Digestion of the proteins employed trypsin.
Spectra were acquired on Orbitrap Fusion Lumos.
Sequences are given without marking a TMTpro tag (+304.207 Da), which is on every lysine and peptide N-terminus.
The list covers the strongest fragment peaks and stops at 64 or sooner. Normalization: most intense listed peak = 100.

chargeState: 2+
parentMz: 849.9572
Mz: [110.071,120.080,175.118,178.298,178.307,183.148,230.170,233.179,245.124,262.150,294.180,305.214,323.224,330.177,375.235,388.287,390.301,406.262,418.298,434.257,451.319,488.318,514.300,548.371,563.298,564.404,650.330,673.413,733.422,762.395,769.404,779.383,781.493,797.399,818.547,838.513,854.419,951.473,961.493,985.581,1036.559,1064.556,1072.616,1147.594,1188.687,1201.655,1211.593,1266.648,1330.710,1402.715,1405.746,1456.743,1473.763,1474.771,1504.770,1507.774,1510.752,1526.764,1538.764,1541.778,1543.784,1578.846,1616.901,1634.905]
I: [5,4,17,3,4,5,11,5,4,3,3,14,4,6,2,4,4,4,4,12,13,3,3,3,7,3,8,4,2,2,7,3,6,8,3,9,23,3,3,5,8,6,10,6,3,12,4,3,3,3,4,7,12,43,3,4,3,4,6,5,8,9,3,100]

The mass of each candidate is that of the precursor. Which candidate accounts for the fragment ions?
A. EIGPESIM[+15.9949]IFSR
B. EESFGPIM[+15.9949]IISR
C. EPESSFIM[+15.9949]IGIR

EESFGPIM[+15.9949]IISR (B). The b and y ion matches total 3 for A, 12 for B and 2 for C.

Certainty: near certain, 99%
Peak identities: 175.12 y1, 262.15 y2, 375.24 y3, 488.32 y4, 434.26 b1, 563.30 b2, 650.33 b3, 797.40 b4, 854.42 b5, 951.47 b6, 1064.56 b7, 1211.59 b8, 245.12 y2-17, 781.49 y7-64, 838.51 y8-64, 985.58 y9-64, 1072.62 y10-64, 1201.66 y11-64, 779.38 b4-18, 1147.59 b8-64, 406.26 a1, 769.40 a4, 1036.56 a7, 120.08 imm F, 305.21 cleaved tag